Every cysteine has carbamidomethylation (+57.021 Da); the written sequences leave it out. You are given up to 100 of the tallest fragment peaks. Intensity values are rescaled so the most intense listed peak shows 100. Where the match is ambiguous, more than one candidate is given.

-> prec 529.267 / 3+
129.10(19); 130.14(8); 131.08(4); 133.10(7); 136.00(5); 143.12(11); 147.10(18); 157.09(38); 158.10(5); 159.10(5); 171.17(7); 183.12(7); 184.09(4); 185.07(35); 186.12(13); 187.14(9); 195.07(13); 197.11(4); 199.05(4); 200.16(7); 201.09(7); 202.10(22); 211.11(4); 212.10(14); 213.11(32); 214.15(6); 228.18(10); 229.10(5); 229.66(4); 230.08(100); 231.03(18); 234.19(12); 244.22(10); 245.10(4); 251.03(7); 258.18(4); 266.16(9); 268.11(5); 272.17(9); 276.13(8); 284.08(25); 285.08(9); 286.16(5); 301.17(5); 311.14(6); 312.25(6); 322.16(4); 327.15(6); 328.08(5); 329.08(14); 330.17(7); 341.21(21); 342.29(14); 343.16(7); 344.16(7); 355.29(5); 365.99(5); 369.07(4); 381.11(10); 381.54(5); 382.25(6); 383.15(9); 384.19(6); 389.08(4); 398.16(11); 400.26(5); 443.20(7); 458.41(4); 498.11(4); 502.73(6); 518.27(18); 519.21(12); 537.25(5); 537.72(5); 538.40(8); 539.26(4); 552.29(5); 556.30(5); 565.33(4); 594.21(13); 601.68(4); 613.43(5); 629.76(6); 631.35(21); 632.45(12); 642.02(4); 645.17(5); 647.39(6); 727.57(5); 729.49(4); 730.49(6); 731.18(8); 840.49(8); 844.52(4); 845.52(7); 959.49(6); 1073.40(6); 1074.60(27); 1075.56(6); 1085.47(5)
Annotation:
| m/z | ion |
|---|---|
| 129.10 | y1-H2O |
| 147.10 | y1 |
| 202.10 | a2 |
| 212.10 | b2-H2O |
| 213.11 | b2-NH3 |
| 230.08 | b2 |
| 234.19 | y2 |
| 301.17 | a3 |
| 311.14 | b3-H2O |
| 329.08 | b3 |
| 381.11 | y3 |
| 383.15 | b4-NH3 |
| 400.26 | b4 |
| 518.27 | y4 |
| 537.25 | y9++ |
| 594.21 | y10++ or b11-H2O++ |
| 631.35 | y5 |
| 730.49 | y6 |
| 844.52 | y7 |
| 959.49 | y8 |
Interpretation: DNVAINDNVLHFSK, very strong
Modifications: none
Chemical formula: C69H108N20O23
Intensity explained: 35%
Bonds covered: 12 of 13
Protein match: GDP-L-fucose synthase (AB1Y20_007333, A0AB34IXA7)
Taxon: Prymnesium parvum
Order taken from the database: D1-N2

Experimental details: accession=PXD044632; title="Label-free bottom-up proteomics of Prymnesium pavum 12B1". The analysed material came from Prymnesium parvum. Sample conditions: strain: 12B1; material: lyophilized cell pellet; extract: tryptic peptides (urea/SDS lysate). Digestion was done with trypsin. How were the spectra acquired? On Orbitrap Fusion, using HCD. Fragment m/z values are accurate only to about 0.5.